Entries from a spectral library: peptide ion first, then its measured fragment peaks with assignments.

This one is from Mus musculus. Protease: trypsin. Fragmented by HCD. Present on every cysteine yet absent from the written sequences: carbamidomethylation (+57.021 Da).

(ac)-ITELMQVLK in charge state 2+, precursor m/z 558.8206
(84.081,0.082) <Imm-K-NH3>
(86.097,0.553) <Imm-L/I>
(101.071,0.047) <Imm-Q>
(110.071,0.054)
(120.081,0.210)
(123.117,0.071)
(128.107,1.000) <a1+>
(128.118,0.048)
(129.102,0.170) <y1-H2O+>
(130.086,0.084) <y1-NH3+>
(136.076,0.111)
(147.113,0.143) <y1+>
(166.062,0.051)
(173.128,0.174)
(174.058,0.050)
(175.118,0.140)
(183.149,0.087)
(197.129,0.051)
(202.107,0.079)
(211.143,0.082)
(217.135,0.045)
(229.155,0.188) <a2+>
(239.138,0.164) <b2-H2O+>
(243.132,0.049) <internal-EL>
(257.149,0.102) <b2+>
(260.197,0.107) <y2+>
(302.820,0.112)
(340.225,0.044)
(346.106,0.218)
(359.173,0.043) <internal-MQV>
(359.263,0.071) <y3+>
(368.180,0.065) <b3-H2O+>
(373.191,0.054) <internal-LMQ>
(386.190,0.050) <b3+>
(487.319,0.057) <y4+>
(618.361,0.096) <y5+>
(731.448,0.123) <y6+>
(737.330,0.052)
(860.490,0.154) <y7+>
(961.540,0.111) <y8+>
Confidence: highly likely, 85%